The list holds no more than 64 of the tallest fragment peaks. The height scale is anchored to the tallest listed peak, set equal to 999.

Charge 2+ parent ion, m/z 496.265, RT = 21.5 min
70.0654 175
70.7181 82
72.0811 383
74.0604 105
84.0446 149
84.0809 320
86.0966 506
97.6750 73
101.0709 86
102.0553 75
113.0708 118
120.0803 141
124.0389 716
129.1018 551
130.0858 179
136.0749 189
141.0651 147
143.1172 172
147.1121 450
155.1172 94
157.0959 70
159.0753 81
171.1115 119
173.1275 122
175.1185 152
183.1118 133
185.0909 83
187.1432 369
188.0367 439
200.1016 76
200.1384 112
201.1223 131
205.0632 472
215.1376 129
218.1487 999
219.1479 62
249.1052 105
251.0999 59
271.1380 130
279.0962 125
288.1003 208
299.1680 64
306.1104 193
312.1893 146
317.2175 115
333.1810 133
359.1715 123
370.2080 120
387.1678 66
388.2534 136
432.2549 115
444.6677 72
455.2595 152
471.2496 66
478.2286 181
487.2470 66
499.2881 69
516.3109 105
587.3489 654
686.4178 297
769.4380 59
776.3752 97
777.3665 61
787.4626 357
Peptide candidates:
1. GM(ox)TVAQAVAK, 99%
Calculated monoisotopic mass: 990.5168 Da | Intensity explained: 53% | Bond coverage: 8 of 9 | Precursor neutral mass: 990.515 Da | Residues whose order the peaks leave open: G1-M2
Peak identities: immonium V = 72.0811 | immonium T = 74.0604 | immonium Q-NH3 = 84.0446 | immonium K-NH3 = 84.0809 | immonium Q = 101.0709 | y1-H2O = 129.1018 | y1-NH3 = 130.0858 | b2-CH4SO = 141.0651 | y1 = 147.1121 | y2-H2O = 200.1384 | y2-NH3 = 201.1223 | b2 = 205.0632 | y2 = 218.1487 | AQA internal = 271.1380 | b3-H2O = 288.1003 | VAQ internal = 299.1680 | b3 = 306.1104 | y3 = 317.2175 | VAQA internal = 370.2080 | b4-H2O = 387.1678 | y4 = 388.2534 | y5-NH3 = 499.2881 | y5 = 516.3109 | y6 = 587.3489 | y7 = 686.4178 | y8 = 787.4626

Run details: Digested with trypsin. Instrument: Q Exactive Plus, HCD.